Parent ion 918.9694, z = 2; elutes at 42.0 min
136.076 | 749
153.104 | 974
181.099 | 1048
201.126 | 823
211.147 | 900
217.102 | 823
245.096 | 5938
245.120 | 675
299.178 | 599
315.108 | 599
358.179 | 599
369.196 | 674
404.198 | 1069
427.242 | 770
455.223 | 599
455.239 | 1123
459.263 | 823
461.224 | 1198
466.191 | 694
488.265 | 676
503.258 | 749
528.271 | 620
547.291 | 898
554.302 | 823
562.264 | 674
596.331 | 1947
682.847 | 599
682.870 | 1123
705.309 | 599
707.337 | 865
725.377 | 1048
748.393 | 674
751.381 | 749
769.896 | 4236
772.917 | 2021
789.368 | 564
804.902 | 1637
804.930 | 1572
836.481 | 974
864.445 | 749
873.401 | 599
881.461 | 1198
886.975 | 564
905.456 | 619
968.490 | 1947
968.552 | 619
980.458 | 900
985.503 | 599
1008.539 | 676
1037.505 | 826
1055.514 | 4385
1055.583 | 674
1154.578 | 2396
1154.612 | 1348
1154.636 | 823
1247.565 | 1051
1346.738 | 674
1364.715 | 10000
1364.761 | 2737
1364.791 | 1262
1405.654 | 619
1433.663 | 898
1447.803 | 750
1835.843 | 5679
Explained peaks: 459.263: y4; 596.331: y5; 725.377: y6; 881.461: y8; 968.490: y9; 1055.514: y10; 528.271: y10 2+; 1154.578: y11; 1364.715: y13; 682.870: y13 2+; 804.902: y15 2+; 864.445: y8-NH3; 1037.505: y10-H2O; 1346.738: y13-H2O; 772.917: y15-CH4SO 2+; 201.126: a2; 358.179: internal-IPM(+15.99); 554.302: internal-PM(+15.99)PLV
ID: DIPM(+15.99)PLVSSGVEHGNLR
Estimated confidence: 99%
Runners-up: none found
PTMs: oxidation on M4; Calculated monoisotopic mass: 1835.9200 Da; Error: +2.3 ppm; Explained intensity: 39%; Protein: Elongator complex protein 3 (Elp3, Q9CZX0); Location: 368-384; Taxon: Mus musculus

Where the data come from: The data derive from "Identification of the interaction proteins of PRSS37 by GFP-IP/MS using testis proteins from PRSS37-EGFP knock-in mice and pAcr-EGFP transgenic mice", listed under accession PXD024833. Sample species: Mus musculus. Sample conditions: material: testis; genotype: PRSS37-EGFP knock-in heterozygous; extract: anti-GFP immunoprecipitation. The peptides result from digestion with trypsin. The measurements were made on TripleTOF 5600.